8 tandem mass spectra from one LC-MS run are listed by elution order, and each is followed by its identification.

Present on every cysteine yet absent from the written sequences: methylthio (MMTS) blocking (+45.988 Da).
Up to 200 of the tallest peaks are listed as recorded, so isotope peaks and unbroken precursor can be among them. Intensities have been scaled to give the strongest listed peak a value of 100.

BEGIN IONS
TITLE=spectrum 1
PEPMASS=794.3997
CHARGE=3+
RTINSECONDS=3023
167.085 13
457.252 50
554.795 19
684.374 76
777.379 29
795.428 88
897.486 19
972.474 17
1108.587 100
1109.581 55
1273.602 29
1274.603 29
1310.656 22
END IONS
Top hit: KKPESSSNNVSDPNNVNIGPQR
Estimated probability: 90%
Identified fragments:
ion	m/z
y4	457.252
y10 2+	554.795
y6	684.374
y8	897.486
b9	972.474
y10	1108.587
y10 isotope	1109.581
b12	1273.602
b12 isotope	1274.603
y12	1310.656

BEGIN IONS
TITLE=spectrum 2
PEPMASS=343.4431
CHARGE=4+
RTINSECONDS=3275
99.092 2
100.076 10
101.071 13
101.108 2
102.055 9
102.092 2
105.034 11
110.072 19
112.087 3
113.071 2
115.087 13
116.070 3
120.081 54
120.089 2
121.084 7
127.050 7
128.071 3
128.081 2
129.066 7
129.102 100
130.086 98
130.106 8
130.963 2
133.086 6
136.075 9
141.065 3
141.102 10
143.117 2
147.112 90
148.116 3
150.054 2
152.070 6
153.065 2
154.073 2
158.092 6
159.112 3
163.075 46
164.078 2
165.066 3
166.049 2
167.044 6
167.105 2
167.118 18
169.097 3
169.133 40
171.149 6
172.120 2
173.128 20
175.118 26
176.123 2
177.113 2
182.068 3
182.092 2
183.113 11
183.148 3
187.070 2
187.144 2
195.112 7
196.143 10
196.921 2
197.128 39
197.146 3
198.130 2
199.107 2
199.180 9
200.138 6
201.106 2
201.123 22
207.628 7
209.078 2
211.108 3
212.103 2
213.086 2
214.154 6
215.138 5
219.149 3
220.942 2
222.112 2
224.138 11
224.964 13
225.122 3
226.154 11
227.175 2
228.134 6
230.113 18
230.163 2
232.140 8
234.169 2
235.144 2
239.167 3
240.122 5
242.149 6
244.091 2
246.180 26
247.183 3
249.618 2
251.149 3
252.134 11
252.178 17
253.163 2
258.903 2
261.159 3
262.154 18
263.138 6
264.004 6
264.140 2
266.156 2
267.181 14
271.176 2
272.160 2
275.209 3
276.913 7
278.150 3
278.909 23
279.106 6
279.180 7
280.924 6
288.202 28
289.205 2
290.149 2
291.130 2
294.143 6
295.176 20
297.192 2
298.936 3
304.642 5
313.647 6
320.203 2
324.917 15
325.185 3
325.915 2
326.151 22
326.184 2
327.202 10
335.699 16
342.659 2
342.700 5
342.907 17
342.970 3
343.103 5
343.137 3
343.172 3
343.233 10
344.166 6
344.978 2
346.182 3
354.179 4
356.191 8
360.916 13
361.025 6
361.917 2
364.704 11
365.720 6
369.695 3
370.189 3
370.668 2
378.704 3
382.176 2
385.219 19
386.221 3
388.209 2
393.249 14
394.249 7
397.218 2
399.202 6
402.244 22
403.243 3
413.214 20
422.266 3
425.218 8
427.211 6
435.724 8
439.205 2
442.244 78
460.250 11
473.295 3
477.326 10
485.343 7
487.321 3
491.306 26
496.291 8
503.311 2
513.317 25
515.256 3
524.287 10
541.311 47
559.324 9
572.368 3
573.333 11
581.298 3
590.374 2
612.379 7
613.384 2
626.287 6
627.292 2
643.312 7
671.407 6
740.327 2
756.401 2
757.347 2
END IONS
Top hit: KRDDQLNVNLR
Estimated probability: 90%
Identified fragments:
ion	m/z
Imm-Q	101.071
a1	101.108
Imm-R-NH3	112.087
y1-NH3	158.092
y1	175.118
y1 isotope	176.123
b4-NH3 2+	249.618
y2-NH3	271.176
y2	288.202
y2 isotope	289.205
b5-NH3 2+	313.647
b6-H2O 2+	369.695
b6-NH3 2+	370.189
b6 2+	378.704
y3-NH3	385.219
y3-NH3 isotope	386.221
y3	402.244
b7-NH3 2+	427.211
b7 2+	435.724
b4	515.256
b5-NH3	626.287
b5-NH3 isotope	627.292
b5	643.312
b6	756.401

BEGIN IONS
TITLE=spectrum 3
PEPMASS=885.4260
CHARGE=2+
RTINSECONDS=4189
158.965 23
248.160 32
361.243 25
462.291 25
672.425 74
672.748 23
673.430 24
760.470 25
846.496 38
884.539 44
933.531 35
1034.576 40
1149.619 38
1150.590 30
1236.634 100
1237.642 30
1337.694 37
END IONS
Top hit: GNSSSTSDTSSSPLTLTK
Estimated probability: 99%
Identified fragments:
ion	m/z
y2	248.160
y3	361.243
y4	462.291
y6	672.425
y6 isotope	673.430
y8	846.496
y9	933.531
y10	1034.576
y11	1149.619
y12	1236.634
y12 isotope	1237.642
y13	1337.694

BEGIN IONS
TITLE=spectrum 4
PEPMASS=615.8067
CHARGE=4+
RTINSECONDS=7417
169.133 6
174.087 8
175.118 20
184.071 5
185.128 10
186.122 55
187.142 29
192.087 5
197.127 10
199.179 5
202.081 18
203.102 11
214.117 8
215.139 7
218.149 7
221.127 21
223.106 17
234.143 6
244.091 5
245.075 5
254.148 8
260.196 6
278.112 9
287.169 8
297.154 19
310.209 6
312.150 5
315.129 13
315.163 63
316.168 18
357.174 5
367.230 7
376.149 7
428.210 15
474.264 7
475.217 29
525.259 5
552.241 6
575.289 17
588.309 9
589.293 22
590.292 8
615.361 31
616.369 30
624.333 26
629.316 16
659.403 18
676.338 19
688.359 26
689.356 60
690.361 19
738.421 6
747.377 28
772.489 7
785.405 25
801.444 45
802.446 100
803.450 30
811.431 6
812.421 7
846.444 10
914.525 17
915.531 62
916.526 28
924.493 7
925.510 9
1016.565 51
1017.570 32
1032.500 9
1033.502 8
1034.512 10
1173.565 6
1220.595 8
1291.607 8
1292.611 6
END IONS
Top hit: LAGADPVLGVEM[+15.9949]ASTGEVATFGHSK
Estimated probability: 90%
Identified fragments:
ion	m/z
b2	185.128
y2	234.143
b5	428.210
b6	525.259
y5	575.289
b7	624.333
y6	676.338
y7	747.377
y8	846.444
y10	1032.500
y10 isotope	1033.502
y12	1220.595
y13	1291.607
y13 isotope	1292.611
Likely also present: NSLIIVDELGR, 2+, precursor 614.85. Ions: y1 175.118, b2 202.081, b3 315.163, y4 474.264, y5 589.293, y6 688.359, y7 801.444, y8 914.525

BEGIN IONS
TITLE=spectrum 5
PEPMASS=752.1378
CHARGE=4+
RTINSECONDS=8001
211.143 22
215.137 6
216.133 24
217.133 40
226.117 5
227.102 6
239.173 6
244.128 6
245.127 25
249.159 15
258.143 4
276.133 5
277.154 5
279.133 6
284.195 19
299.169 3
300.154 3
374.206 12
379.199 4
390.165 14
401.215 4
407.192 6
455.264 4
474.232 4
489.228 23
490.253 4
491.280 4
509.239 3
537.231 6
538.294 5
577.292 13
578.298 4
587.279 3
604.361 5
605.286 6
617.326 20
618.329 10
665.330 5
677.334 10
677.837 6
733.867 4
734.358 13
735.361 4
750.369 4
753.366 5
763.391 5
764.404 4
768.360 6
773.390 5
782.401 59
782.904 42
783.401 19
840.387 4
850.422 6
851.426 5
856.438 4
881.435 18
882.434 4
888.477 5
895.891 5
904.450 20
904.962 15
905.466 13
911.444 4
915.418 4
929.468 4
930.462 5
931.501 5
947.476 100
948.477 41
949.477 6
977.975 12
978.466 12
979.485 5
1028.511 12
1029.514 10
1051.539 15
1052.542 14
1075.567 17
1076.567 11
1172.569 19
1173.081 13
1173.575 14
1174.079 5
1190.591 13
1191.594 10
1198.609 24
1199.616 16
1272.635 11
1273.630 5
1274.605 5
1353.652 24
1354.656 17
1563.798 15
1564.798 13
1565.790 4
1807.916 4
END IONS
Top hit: AVLYSKPEYFPFPIYDKPSSVSNTQK
Estimated probability: 99%
Identified fragments:
ion	m/z
int PI	211.143
int SK	216.133
int FP-CO	217.133
int PE	227.102
int DK	244.128
int FP	245.127
int LY-CO	249.159
y2-NH3	258.143
int LY	277.154
b3	284.195
int PIY	374.206
int YSK	379.199
int PEY	390.165
int YDK	407.192
int PFPI	455.264
y4	490.253
int PEYF	537.231
y10 2+	538.294
y5	577.292
y5 isotope	578.298
y11-NH3 2+	587.279
int PIYDK	617.326
int PFPIY	618.329
y12 2+	677.334
y12 2+ isotope	677.837
y13 2+	733.867
y7	763.391
y14-H2O 2+	773.390
y14 2+	782.401
y14 2+ isotope	782.904
y14 2+ 2nd isotope	783.401
y8	850.422
y8 isotope	851.426
b8	888.477
y16 2+	904.450
y9-H2O	929.468
y9	947.476
y9 isotope	948.477
y9 2nd isotope	949.477
b9	1051.539
b9 isotope	1052.542
y10	1075.567
y10 isotope	1076.567
y20 2+	1172.569
y20 2+ isotope	1173.081
y20 2+ 2nd isotope	1173.575
y20 2+ 3rd isotope	1174.079
y11	1190.591
y11 isotope	1191.594
b10	1198.609
b10 isotope	1199.616
y12	1353.652
y12 isotope	1354.656
y14	1563.798
y14 isotope	1564.798
y14 2nd isotope	1565.790
y16	1807.916

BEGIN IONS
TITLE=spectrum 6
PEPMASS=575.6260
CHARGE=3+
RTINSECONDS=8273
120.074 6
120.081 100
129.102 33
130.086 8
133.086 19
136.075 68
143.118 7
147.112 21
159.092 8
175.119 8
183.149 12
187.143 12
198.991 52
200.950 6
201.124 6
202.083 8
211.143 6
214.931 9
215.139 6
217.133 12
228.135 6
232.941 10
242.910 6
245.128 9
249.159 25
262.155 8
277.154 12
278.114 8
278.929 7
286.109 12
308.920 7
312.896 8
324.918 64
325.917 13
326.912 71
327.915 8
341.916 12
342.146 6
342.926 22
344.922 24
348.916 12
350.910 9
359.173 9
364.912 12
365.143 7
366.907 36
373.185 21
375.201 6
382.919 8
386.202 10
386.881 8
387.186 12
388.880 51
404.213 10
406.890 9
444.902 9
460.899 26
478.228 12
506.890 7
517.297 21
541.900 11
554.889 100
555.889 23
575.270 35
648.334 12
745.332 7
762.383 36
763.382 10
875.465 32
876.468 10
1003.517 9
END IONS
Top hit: IYNSPFQLNMLQEK
Estimated probability: 99%
Identified fragments:
ion	m/z
Imm-F	120.081
y1-H2O	129.102
y1-NH3	130.086
Imm-Y	136.075
y1	147.112
a2	249.159
b2	277.154
int LNM	359.173
int YNS	365.143
b3-H2O	373.185
y3-H2O	386.202
y3-NH3	387.186
y3	404.213
b4	478.228
y4	517.297
y5	648.334
y6	762.383
y6 isotope	763.382
y7	875.465
y7 isotope	876.468
y8	1003.517

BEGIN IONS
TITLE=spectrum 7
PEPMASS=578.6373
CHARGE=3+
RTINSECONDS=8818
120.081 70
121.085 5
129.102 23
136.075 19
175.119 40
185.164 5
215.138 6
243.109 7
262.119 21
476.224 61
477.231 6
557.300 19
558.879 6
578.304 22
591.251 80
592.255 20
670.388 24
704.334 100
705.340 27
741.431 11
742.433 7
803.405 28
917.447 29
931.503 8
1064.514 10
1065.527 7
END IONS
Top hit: SKNQVIFNVLDWDR
Estimated probability: 98%
Identified fragments:
ion	m/z
Imm-F	120.081
Imm-F isotope	121.085
y1	175.119
int NQ	243.109
int FN	262.119
y3	476.224
y3 isotope	477.231
b5	557.300
y4	591.251
y4 isotope	592.255
b6	670.388
y5	704.334
y5 isotope	705.340
y6	803.405
y7	917.447
b8	931.503
y8	1064.514

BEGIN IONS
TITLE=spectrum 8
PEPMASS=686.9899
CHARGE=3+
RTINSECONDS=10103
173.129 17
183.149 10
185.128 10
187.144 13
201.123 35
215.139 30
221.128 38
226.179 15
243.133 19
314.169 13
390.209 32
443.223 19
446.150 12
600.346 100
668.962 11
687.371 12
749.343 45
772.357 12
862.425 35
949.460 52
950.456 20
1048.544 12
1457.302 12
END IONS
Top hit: TFDLCSLGQVSLCPLSAGR
Estimated probability: 90%
Identified fragments:
ion	m/z
int SL-CO	173.129
int SL	201.123
a2	221.128
y4	390.209
y6	600.346
y7	749.343
y8	862.425
y9	949.460
y9 isotope	950.456

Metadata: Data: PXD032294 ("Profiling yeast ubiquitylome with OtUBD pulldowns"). organism=Saccharomyces cerevisiae. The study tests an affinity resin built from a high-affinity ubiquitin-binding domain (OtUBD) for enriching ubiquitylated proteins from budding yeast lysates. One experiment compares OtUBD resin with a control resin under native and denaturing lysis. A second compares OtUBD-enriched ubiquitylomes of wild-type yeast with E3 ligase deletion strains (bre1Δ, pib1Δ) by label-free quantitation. Conditions of this sample: material: whole cell lysate, affinity pulldown eluate; medium: YPD; time: mid-exponential phase. The sample was digested using trypsin. Measurements were performed with Q Exactive as the instrument.